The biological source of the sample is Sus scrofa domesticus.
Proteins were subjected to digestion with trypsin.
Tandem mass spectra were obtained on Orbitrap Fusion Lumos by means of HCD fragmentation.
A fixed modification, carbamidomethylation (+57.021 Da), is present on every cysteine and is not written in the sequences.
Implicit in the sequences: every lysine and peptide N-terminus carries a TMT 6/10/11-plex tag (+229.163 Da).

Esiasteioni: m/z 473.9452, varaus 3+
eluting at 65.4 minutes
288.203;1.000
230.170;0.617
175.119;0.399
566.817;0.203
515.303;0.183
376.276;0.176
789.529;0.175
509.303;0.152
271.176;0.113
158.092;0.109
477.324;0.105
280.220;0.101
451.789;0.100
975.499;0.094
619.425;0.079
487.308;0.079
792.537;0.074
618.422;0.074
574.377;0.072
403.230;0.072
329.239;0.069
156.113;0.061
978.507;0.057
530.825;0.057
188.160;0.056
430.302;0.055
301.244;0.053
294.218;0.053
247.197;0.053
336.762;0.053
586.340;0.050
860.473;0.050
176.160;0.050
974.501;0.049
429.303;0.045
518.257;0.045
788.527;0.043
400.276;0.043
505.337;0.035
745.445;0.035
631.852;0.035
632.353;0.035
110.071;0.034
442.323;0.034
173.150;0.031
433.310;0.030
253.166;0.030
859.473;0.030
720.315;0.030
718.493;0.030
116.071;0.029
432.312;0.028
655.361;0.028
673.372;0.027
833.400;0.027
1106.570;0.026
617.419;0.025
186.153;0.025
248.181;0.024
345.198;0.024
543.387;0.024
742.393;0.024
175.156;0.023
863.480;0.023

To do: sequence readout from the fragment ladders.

At charge 3+, a precursor m/z of 473.9452 gives a neutral mass of 1418.814 Da.

y ions, from the C-terminus, starting at water plus a proton (19.018):
y1 175.119: +156.101 = R
y2 288.203: +113.084 = L/I
y3 403.230: +115.027 = D
y4 518.257: +115.027 = D
y6 720.315: +202.058 = a gap, perhaps A + M, or D + S
y7 833.400: +113.085 = L/I
Interval from the last y ion to the full peptide (MH+): 586.42 = K(+229.16) with the terminal +229.16

So far the sequence reads KL[202.058 Da]DDLR, with masses in place of the unread parts. I and L are not distinguished.

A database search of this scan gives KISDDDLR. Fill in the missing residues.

SD weighs 202.059, for the gap of 202.058.
The peptide's calculated mass is 1418.813 Da.

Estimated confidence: confident
Marked peaks: 175.119 -> y1, 288.203 -> y2, 403.230 -> y3, 518.257 -> y4, 720.315 -> y6, 833.400 -> y7, 294.218 -> b1(2+), 451.789 -> b4(2+), 509.303 -> b5(2+), 566.817 -> b6(2+), 158.092 -> y1-17, 271.176 -> y2-17, 230.170 -> intact tag
Likely interfering peptide: GLDASSSPTK/3 at m/z 474.27, with 376.276 -> y1, 400.276 -> b2, 477.324 -> y2, 515.303 -> b3, 574.377 -> y3, 586.340 -> b4, 673.372 -> b5